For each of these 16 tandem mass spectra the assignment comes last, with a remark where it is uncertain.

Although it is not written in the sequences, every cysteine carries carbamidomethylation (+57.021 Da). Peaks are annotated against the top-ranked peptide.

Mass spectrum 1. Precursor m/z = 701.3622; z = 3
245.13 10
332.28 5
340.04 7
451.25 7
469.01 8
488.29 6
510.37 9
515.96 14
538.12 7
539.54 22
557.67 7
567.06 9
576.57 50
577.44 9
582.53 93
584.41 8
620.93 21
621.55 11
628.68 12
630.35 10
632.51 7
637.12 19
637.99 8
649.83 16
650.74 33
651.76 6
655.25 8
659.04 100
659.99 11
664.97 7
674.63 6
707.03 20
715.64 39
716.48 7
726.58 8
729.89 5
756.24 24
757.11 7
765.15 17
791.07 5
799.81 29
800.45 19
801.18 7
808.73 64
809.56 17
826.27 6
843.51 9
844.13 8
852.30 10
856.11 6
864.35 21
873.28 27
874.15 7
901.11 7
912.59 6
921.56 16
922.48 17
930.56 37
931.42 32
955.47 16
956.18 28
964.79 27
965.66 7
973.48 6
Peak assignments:
973.48 y(7)
515.96 y(8)++ +G
630.35 y(10)++ +QT
659.04 y(11)++ +G
715.64 y(12)++ +L
765.15 y(13)++ +V
808.73 y(14)++ +S
873.28 y(15)++ +E
582.53 y(15)+++
930.56 y(16)++ +D
620.93 y(16)+++
843.51 b(8)
964.79 b(17)++
655.25 b(6)-H2O
955.47 y(7)-H2O or b(17)-H2O++
ID: ELDESVLGQTGPYRRPER
Reliability: very strong
Other possibilities: n/a
Modifications: none
Intensity explained: 44%
Cleavages seen: 10 of 17
Protein: Mitochondrial import inner membrane translocase subunit TIM44 (Timm44, O35857)

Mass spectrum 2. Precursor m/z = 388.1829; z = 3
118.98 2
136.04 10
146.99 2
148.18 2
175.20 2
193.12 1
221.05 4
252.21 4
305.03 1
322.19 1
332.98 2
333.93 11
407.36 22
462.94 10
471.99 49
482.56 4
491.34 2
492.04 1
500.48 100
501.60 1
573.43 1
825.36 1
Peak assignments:
252.21 y(4)++
407.36 y(6)++ +FY
471.99 y(7)++ +E
500.48 y(8)++ +G
221.05 b(2) +YG
462.94 y(7)-H2O++
491.34 y(8)-H2O++
333.93 y(5)++ or y(8)+++
136.04 imm Y
ID: YGEFYGRDR
Reliability: very strong
Other possibilities: n/a
Modifications: none
Intensity explained: 91%
Cleavages seen: 4 of 8
Protein: Ryanodine receptor 2 (Ryr2, E9Q401)

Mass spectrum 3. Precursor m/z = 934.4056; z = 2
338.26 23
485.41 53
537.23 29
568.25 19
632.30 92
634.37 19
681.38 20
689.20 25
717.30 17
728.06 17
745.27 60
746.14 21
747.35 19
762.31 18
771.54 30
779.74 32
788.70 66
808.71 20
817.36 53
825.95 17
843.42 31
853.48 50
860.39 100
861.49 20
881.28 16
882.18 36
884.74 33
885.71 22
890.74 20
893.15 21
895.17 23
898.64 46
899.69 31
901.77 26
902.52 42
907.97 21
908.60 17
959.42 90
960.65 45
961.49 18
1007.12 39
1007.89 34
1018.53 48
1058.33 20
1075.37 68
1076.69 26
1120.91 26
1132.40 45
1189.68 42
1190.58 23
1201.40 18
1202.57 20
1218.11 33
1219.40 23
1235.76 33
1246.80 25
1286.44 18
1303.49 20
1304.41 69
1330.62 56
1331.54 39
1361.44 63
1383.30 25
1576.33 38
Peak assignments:
338.26 y(2) +YR
485.41 y(3) +F
632.30 y(4) +M(ox)
860.39 y(6) +LD
817.36 y(12)++
762.31 b(6)-NH3
1219.40 b(10)-NH3
861.49 y(6) 13C
ID: SFNDEWTQLDM(ox)FYR
Reliability: very strong
Other possibilities: n/a
Modifications: oxidation on M11
Intensity explained: 17%
Cleavages seen: 5 of 13
Protein: L-aminoadipate-semialdehyde dehydrogenase-phosphopantetheinyl transferase (Aasdhppt, Q9CQF6)

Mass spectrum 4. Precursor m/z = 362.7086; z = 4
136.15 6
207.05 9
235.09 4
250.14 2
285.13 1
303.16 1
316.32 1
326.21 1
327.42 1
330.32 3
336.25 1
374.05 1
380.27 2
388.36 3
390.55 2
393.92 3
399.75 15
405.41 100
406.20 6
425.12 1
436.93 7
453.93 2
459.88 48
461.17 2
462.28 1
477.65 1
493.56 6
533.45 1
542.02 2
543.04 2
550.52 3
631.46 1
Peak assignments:
388.36 y(3) +VNR
380.27 y(6)++ +KDK
436.93 y(7)++ +I
493.56 y(8)++ +L
550.52 y(9)++ +N
405.41 y(10)+++ +N
459.88 y(11)+++ +Y
235.09 b(2) +AY
207.05 a(2)
136.15 imm Y
ID: AYNNLIKDKVNR
Reliability: very strong
Other possibilities: n/a
Modifications: none
Intensity explained: 78%
Cleavages seen: 7 of 11
Protein: Carnitine O-acetyltransferase (Crat, P47934)

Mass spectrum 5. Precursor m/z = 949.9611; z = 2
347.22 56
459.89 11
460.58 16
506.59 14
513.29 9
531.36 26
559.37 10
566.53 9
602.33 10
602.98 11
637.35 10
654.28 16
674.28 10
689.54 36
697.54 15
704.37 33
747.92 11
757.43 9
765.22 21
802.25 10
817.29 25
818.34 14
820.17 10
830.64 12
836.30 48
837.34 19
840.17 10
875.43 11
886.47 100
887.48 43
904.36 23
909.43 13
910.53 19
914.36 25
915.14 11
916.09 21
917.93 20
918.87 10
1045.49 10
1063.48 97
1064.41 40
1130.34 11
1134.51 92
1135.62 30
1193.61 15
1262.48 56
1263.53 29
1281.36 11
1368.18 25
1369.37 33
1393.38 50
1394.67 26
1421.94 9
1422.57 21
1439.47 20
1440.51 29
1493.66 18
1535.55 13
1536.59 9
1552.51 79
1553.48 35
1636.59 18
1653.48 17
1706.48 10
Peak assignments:
347.22 y(3) +TAR
531.36 y(5) +AL
602.33 y(6) +A
689.54 y(7) +S
1063.48 y(10) +LNM(ox)
1134.51 y(11) +A
1262.48 y(12) +Q
1393.38 y(13) +M
697.54 y(13)++
637.35 b(5)
765.22 b(6) +Q
1439.47 b(13)
1552.51 b(14) +L
1653.48 b(15) +T
513.29 y(5)-H2O
1422.57 b(13)-NH3
1535.55 b(14)-NH3
1636.59 b(15)-NH3
836.30 y(8) or b(7)
1045.49 b(9)-H2O or y(10)-H2O
1064.41 y(10) 13C
1135.62 y(11) 13C
1263.53 y(12) 13C
1536.59 b(14)-NH3 13C
1553.48 b(14) 13C
ID: YNEVMQALNM(ox)SAALTAR
Reliability: very strong
Other possibilities: n/a
Modifications: oxidation on M10
Intensity explained: 54%
Cleavages seen: 10 of 16
Protein: Ryanodine receptor 2 (Ryr2, E9Q401)

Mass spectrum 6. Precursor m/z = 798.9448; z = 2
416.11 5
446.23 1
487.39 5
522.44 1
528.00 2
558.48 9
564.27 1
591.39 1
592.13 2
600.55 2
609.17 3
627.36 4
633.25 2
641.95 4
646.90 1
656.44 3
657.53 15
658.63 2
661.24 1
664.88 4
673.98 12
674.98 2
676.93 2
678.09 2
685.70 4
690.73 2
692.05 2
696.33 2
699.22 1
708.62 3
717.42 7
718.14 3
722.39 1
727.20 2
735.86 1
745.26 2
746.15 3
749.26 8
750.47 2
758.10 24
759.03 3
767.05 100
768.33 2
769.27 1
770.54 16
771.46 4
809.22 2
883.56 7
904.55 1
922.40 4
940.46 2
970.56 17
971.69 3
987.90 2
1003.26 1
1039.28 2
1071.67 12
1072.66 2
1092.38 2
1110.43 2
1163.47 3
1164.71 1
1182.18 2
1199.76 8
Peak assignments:
416.11 y(3) +LKR
487.39 y(4) +A
558.48 y(5) +A
657.53 y(6) +V
770.54 y(7) +I
883.56 y(8) +L
970.56 y(9) +S
1071.67 y(10) +T
1199.76 y(11) +Q
673.98 y(12)++ +M(ox)
717.42 y(13)++ +S
627.36 b(5)
940.46 b(8) +SLI
609.17 b(5)-H2O
809.22 b(7)-H2O
922.40 b(8)-H2O
1163.47 b(11)-H2O
658.63 y(6) 13C
771.46 y(7) 13C
971.69 y(9) 13C
1072.66 y(10) 13C
ID: YSM(ox)QTSLIVAALKR
Reliability: very strong
Other possibilities: n/a
Modifications: oxidation on M3
Intensity explained: 40%
Cleavages seen: 11 of 13
Protein: Ryanodine receptor 2 (Ryr2, E9Q401)

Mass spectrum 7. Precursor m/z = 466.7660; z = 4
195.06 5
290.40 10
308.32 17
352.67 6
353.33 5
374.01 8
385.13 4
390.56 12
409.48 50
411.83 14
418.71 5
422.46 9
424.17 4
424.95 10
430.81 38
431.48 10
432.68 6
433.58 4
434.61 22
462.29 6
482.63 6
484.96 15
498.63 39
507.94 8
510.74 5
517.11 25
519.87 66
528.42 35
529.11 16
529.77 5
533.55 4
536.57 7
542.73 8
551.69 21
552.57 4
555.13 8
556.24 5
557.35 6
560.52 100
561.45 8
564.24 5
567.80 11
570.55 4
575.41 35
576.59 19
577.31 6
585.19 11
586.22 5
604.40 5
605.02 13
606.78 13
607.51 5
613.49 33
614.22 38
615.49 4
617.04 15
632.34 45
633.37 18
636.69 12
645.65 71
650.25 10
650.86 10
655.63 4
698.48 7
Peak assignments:
517.11 y(8)++
560.52 y(9)++ +S
617.04 y(10)++ +L
411.83 y(10)+++
519.87 y(14)+++
195.06 b(2) +HG
308.32 b(3) +L
462.29 b(5) +PG
632.34 b(7) +IG
567.80 b(12)++
430.81 y(11)+++ or b(13)+++
575.41 y(4) or b(6)
645.65 y(11)++ or b(13)++
633.37 b(7) 13C
ID: HGLPGIGLSTSLRPRM(ox)R
Reliability: very strong
Other possibilities: n/a
Modifications: oxidation on M16
Intensity explained: 45%
Cleavages seen: 7 of 16
Protein: Ryanodine receptor 2 (Ryr2, E9Q401)

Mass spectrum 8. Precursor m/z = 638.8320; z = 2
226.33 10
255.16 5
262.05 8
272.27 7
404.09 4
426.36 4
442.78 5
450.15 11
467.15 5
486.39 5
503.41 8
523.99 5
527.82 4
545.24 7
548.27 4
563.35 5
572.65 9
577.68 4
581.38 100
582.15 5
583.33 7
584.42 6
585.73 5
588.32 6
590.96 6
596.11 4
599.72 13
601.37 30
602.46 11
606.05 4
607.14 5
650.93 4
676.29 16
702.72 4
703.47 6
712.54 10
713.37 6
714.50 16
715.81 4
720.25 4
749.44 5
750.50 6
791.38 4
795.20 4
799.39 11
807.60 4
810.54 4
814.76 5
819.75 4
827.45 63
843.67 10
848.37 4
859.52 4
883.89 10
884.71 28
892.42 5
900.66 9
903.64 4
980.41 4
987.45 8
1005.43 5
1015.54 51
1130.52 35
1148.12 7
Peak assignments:
262.05 y(2) +DK
450.15 y(4) +GM
563.35 y(5) +L
676.29 y(6) +L
892.42 y(8) +SE
1005.43 y(9) +I
503.41 y(9)++
581.38 y(10)++ +R
272.27 b(2) +DR
601.37 b(5) +ISE
714.50 b(6) +L
827.45 b(7) +L
884.71 b(8) +G
1015.54 b(9) +M
1130.52 b(10) +D
545.24 y(5)-H2O
255.16 b(2)-NH3
583.33 b(5)-H2O
810.54 b(7)-NH3
799.39 a(7)
987.45 y(9)-H2O or a(9)
602.46 b(5) 13C
ID: DRISELLGMDK
Reliability: very strong
Other possibilities: n/a
Modifications: none
Intensity explained: 66%
Cleavages seen: 9 of 10
Protein: Ryanodine receptor 2 (Ryr2, E9Q401)

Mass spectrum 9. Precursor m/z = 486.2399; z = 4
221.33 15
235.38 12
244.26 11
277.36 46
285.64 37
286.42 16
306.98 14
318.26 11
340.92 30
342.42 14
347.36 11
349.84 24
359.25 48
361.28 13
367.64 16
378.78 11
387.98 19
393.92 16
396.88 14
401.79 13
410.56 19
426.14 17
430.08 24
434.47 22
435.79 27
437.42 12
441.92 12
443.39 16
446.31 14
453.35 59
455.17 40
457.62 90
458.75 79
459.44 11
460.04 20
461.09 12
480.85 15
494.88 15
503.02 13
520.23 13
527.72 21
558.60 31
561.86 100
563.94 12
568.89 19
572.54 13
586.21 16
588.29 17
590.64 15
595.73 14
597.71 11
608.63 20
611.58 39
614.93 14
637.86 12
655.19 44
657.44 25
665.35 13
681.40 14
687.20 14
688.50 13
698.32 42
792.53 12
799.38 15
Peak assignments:
359.25 y(3) +PSR
698.32 y(6) +PNK
799.38 y(7) +T
561.86 y(9)++ +YC
611.58 y(10)++ +V
655.19 y(11)++ +S
361.28 b(6)++
572.54 b(9)++ +VYC
792.53 b(13)++
ID: DRKSM(ox)SVYCTPNKPSR
Reliability: strong
Other possibilities: n/a
Modifications: oxidation on M5
Intensity explained: 22%
Cleavages seen: 6 of 15
Protein: Sarcoplasmic/endoplasmic reticulum calcium ATPase 2 (Atp2a2, O55143)

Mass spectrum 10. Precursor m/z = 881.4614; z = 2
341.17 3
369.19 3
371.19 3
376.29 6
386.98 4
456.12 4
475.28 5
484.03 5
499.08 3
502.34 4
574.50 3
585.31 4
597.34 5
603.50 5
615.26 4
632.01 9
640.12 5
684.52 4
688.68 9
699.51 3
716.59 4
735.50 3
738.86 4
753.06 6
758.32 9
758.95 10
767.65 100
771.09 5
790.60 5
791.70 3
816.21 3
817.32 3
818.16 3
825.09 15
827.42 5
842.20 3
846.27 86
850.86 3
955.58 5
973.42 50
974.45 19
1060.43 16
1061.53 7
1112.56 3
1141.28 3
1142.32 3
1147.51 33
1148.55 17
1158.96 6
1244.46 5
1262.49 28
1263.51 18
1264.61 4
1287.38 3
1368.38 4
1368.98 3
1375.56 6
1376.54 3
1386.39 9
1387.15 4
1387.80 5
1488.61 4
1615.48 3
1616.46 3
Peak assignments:
475.28 y(4)
973.42 y(8)
1060.43 y(9) +S
1147.51 y(10) +S
1262.49 y(11) +D
632.01 y(11)++
1375.56 y(12) +I
688.68 y(12)++
738.86 y(13)++ +T
767.65 y(14)++ +G
825.09 y(15)++ +D
386.98 b(4)
615.26 b(6) +ID
1287.38 b(12)
1386.39 b(13) +V
585.31 y(5)-H2O
1244.46 y(11)-H2O
758.32 y(14)-H2O++
369.19 b(4)-H2O
974.45 y(8) 13C
1061.53 y(9) 13C
1148.55 y(10) 13C
1263.51 y(11) 13C
1376.54 y(12) 13C
ID: IDGTIDSSPCLKVTQK
Reliability: very strong
Other possibilities: n/a
Modifications: only the fixed ones
Intensity explained: 61%
Cleavages seen: 10 of 15
Protein: Ryanodine receptor 2 (Ryr2, E9Q401)

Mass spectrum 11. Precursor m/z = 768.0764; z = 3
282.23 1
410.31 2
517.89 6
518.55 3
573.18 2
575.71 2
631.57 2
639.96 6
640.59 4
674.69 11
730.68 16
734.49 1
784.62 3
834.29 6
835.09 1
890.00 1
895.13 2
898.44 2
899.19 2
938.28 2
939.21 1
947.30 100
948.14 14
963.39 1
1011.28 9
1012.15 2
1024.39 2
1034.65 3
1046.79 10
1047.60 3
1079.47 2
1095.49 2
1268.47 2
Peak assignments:
1034.65 y(8)
639.96 y(10)++ +ED
784.62 y(13)++ +SSD
834.29 y(14)++ +V
898.44 y(15)++ +E
947.30 y(16)++ +P
1011.28 y(17)++ +K
674.69 y(17)+++
1046.79 y(18)++ +A
1095.49 y(19)++ +P
730.68 y(19)+++
410.31 b(4)
1024.39 b(10)
1268.47 b(12) +ED
ID: LPAKPEVSSDEDVQYRVITR
Reliability: very strong
Other possibilities: n/a
Modifications: none
Intensity explained: 77%
Cleavages seen: 9 of 19
Protein: Trifunctional enzyme subunit alpha, mitochondrial (Hadha, Q8BMS1)

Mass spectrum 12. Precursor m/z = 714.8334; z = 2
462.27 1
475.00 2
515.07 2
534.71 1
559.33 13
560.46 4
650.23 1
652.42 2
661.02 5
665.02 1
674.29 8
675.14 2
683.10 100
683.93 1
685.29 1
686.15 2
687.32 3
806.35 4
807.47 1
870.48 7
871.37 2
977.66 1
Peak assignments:
870.48 y(7)
559.33 b(5)
560.46 b(5) 13C
871.37 y(7) 13C
ID: TREGDSM(ox)ALYNR
Reliability: weak
Other possibilities: n/a

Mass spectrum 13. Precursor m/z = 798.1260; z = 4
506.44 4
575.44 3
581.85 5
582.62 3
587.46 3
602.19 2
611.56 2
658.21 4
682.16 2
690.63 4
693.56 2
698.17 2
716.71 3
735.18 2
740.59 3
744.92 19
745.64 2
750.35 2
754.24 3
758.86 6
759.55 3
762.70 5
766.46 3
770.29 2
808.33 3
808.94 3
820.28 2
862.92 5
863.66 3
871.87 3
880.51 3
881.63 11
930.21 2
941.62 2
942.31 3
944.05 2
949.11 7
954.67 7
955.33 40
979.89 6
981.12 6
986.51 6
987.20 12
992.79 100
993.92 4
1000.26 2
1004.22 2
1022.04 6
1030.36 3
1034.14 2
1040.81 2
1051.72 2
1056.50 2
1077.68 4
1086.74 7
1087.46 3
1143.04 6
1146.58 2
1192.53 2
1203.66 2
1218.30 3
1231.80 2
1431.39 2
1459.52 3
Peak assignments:
766.46 y(7)
758.86 y(14)++
880.51 y(16)++ +QD
1022.04 y(19)++ +APD
1143.04 y(21)++ +LE
881.63 y(24)+++ +GYH
992.79 y(27)+++ +LGY
941.62 b(17)++
ID: TLLGYGYHLEAPDQDHASRAEVCSGTGER
Reliability: very strong
Other possibilities: n/a
Modifications: only the fixed ones
Intensity explained: 36%
Cleavages seen: 8 of 28
Protein: Ryanodine receptor 2 (Ryr2, E9Q401)

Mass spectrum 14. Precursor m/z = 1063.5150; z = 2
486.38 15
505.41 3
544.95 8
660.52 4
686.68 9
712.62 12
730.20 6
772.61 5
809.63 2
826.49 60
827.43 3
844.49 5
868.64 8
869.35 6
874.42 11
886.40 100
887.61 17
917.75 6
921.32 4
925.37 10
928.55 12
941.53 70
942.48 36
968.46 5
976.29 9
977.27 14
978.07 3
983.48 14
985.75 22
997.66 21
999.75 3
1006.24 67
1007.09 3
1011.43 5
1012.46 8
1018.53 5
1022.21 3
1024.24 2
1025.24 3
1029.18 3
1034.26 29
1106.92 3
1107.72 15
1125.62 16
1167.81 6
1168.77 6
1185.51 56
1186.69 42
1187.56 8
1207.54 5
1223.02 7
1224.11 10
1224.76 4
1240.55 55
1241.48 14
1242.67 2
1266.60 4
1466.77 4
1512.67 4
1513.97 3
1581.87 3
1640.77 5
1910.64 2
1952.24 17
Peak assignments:
660.52 y(5)
886.40 y(7) +PE
544.95 y(9)++ +SD
1185.51 y(10) +P
1006.24 y(17)++
826.49 b(7)
941.53 b(8) +D
1125.62 b(10) +PS
1240.55 b(11) +D
1466.77 b(13) +PE
1952.24 b(17)
486.38 y(4)-H2O
772.61 y(6)-NH3
868.64 y(7)-H2O
983.48 y(8)-H2O
1167.81 y(10)-H2O
1512.67 y(13)-H2O
809.63 b(7)-NH3
1107.72 b(10)-H2O
827.43 b(7) 13C
942.48 b(8) 13C
1186.69 y(10) 13C
1241.48 b(11) 13C
ID: DLPNRTEDPSDPERTVER
Reliability: strong
Other possibilities: n/a
Modifications: none
Intensity explained: 67%
Cleavages seen: 8 of 17
Protein: Ryanodine receptor 2 (Ryr2, E9Q401)

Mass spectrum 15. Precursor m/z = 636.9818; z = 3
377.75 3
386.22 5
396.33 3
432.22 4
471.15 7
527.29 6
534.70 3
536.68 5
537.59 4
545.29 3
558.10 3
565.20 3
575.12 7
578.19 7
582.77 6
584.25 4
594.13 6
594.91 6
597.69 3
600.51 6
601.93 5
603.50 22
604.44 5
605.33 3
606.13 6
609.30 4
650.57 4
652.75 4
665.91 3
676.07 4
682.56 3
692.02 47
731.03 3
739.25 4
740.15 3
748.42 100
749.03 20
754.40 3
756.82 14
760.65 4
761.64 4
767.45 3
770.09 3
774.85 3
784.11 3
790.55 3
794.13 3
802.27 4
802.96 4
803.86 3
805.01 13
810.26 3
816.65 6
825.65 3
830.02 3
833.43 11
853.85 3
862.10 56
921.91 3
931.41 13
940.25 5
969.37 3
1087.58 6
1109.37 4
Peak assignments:
692.02 y(11)++
748.42 y(12)++ +L
805.01 y(13)++ +I
833.43 y(14)++ +G
862.10 y(15)++ +G
527.29 b(6)
969.37 b(10)
ID: GEGGILINSQGERFM(ox)ER
Reliability: very strong
Other possibilities: n/a
Modifications: oxidation on M15
Intensity explained: 46%
Cleavages seen: 6 of 16
Protein: Succinate dehydrogenase [ubiquinone] flavoprotein subunit, mitochondrial (Sdha, Q8K2B3)

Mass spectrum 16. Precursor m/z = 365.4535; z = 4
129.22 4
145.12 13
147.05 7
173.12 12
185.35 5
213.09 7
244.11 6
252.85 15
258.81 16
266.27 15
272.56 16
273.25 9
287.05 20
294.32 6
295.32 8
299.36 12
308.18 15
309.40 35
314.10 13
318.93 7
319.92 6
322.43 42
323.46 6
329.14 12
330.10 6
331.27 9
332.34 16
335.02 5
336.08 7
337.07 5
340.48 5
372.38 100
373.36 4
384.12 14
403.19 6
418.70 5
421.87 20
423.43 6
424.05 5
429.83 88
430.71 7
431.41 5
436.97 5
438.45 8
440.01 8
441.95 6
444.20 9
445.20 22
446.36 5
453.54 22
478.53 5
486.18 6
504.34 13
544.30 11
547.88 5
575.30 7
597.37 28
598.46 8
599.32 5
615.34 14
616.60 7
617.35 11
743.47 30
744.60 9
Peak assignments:
147.05 y(1) +K
743.47 y(6)
372.38 y(6)++
421.87 y(7)++ +V
478.53 y(8)++ +L
384.12 y(10)+++ +GH
429.83 y(11)+++ +H
453.54 y(12)+++ +A
173.12 b(2) +TA
504.34 b(5) +HGH
252.85 b(5)++
617.35 b(6) +L
309.40 b(6)++
438.45 b(12)+++
145.12 a(2)
744.60 y(6) 13C
ID: TAHGHLVPDRIDK
Reliability: very strong
Other possibilities: n/a
Modifications: none
Intensity explained: 47%
Cleavages seen: 7 of 12
Protein: Ryanodine receptor 2 (Ryr2, E9Q401)

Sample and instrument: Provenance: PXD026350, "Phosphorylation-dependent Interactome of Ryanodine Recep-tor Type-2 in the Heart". Sample source (organism): Mus musculus. Sample conditions: material: heart ventricle lysate. Proteins were cut into peptides with trypsin. The fragmentation method was CID, and the measurements were made on LTQ Orbitrap Discovery. Fragment masses are of low resolution, good to about 0.5 m/z.